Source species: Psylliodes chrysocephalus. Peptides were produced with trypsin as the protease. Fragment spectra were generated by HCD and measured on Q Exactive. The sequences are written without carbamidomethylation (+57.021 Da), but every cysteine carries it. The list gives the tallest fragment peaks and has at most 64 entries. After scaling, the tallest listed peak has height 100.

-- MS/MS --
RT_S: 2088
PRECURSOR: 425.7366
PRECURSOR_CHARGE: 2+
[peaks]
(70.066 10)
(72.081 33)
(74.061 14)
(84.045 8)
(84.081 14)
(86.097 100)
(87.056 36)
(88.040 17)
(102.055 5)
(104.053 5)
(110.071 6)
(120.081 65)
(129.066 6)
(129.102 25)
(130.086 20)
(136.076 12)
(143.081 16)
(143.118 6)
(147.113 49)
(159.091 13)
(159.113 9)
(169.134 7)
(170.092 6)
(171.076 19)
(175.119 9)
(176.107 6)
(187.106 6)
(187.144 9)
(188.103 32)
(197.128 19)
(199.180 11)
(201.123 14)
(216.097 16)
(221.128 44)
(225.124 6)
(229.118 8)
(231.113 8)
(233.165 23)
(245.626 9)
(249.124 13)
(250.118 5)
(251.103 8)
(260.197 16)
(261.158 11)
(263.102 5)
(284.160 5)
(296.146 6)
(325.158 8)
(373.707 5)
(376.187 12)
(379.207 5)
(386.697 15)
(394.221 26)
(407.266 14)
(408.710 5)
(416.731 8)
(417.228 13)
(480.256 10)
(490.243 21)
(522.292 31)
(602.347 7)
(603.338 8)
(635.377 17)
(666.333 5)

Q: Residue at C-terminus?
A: K, that is, lysine.

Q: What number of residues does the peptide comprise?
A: Residues: 7.

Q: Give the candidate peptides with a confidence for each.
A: NTLDFIK, probability 99%

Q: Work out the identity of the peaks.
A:
86.097,Imm-L/I
120.081,Imm-F
147.113,y1
87.056,a1
188.103,a2
522.292,y4
129.102,y1-H2O
233.165,int. FI-CO
130.086,y1-NH3
88.040,Imm-D
635.377,y5
216.097,b2
260.197,y2
84.081,Imm-K-NH3
407.266,y3
201.123,int. LD-CO
74.061,Imm-T
417.228,precursor-NH3²⁺
376.187,int. LDF
261.158,int. FI
416.731,precursor-H2O²⁺
229.118,int. LD
263.102,int. DF